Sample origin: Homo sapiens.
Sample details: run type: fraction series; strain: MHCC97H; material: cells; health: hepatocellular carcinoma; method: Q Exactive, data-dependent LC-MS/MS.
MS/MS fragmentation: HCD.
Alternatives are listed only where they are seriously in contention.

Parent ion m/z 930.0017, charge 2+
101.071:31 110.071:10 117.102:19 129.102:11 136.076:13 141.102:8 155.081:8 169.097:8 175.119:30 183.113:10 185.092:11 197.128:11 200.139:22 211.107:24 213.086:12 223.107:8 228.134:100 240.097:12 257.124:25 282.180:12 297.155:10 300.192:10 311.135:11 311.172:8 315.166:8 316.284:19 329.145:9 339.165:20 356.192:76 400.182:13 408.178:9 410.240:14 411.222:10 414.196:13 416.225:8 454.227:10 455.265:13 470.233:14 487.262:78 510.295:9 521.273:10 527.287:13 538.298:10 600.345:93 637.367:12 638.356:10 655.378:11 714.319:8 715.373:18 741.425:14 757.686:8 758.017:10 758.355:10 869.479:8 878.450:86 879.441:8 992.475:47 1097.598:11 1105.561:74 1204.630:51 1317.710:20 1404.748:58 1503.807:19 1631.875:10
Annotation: 101.07 -> imm Q, 136.08 -> imm Y, 175.12 -> y1, 200.14 -> a2, 211.11 -> b2-NH3, 228.13 -> b2, 257.12 -> internal QQ, 282.18 -> internal VSL-H2O, 297.16 -> internal QVS-H2O, 300.19 -> internal VSL, 315.17 -> internal QVS, 339.17 -> b3-NH3, 356.19 -> b3, 455.27 -> b4, 470.23 -> y4-NH3, 487.26 -> y4, 600.35 -> y5, 637.37 -> b6-H2O, 638.36 -> b6-NH3, 655.38 -> b6, 715.37 -> y6, 992.48 -> y8, 1105.56 -> y9, 1204.63 -> y10, 1317.71 -> y11, 1404.75 -> y12, 1503.81 -> y13, 1631.88 -> y14
Interpretation: VQQVSLVINYDLPTNR
Estimated probability: 99%
Alternative assignments: nothing close
Modified residues: none | Precursor mass error: -3.2 ppm | Backbone bonds with an ion: 11 of 15